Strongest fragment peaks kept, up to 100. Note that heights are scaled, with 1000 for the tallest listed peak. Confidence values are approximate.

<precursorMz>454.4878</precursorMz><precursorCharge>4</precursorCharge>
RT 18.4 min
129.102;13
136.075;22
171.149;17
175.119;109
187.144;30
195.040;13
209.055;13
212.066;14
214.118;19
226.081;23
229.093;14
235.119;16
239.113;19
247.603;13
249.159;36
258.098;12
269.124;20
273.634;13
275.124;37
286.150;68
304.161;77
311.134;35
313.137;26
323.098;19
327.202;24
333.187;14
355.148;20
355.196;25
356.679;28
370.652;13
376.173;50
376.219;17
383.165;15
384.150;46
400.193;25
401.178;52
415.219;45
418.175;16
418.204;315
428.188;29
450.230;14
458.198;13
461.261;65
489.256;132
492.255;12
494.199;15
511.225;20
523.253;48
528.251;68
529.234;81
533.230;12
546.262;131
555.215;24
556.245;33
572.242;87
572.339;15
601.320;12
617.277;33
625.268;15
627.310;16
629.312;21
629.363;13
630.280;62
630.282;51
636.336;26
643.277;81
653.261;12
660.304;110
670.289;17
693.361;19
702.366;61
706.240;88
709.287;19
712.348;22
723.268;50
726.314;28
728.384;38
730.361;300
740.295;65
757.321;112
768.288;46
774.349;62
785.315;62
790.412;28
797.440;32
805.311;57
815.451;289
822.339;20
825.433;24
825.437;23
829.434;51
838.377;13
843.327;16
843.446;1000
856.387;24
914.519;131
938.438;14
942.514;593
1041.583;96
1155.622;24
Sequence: ITHHPSGIVVNNQNER
Probability correct: 0.99
Alternatives: n/a
Molecular formula: C76H123N27O25; Theoretical neutral mass: 1813.9183 Da; Precursor mass error: +2.1 ppm; Intensity explained: 71%; Backbone bonds with an ion: 10 of 15; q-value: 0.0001; Protein match: Peptide chain release factor 2 (prfB, Q99VM1); Measured neutral mass: 1813.922 Da; Order not shown by the fragments: I1-H4, P5-G7
Fragment annotation:
y1 175.12
a2 187.14
VN internal 214.12
NN internal 229.09
HP internal 235.12
TH internal 239.11
y4²⁺ 273.63
HH internal 275.12
y2-H2O 286.15
y2 304.16
PSGI internal 355.20
b7-H2O²⁺ 356.68
THH internal 376.17
y3-H2O 400.19
y3-NH3 401.18
y3 418.20
precursor-NH3⁴⁺ 450.23
a4 461.26
b4 489.26
y4-H2O 528.25
y4-NH3 529.23
y4 546.26
y5-NH3 643.28
y5 660.30
a7 702.37
b7-H2O 712.35
b7 730.36
y6-NH3 757.32
y6 774.35
a8 815.45
b8-H2O 825.44
b8 843.45
y7-NH3 856.39
a9 914.52
b9 942.51
b10 1041.58
b11 1155.62

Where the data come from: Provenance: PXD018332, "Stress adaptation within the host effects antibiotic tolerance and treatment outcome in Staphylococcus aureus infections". The sample is from Staphylococcus aureus. The study asks how host-mediated stress (acidic pH, neutrophils, murine abscesses) and antibiotic treatment promote antibiotic-tolerant persisters in Staphylococcus aureus. Proteomics of insoluble protein fractions was used to link protein aggregation with dormancy and regrowth. The sample: extract: insoluble protein fraction, trypsin digest. Proteins were subjected to digestion with trypsin. Data acquired on Q Exactive.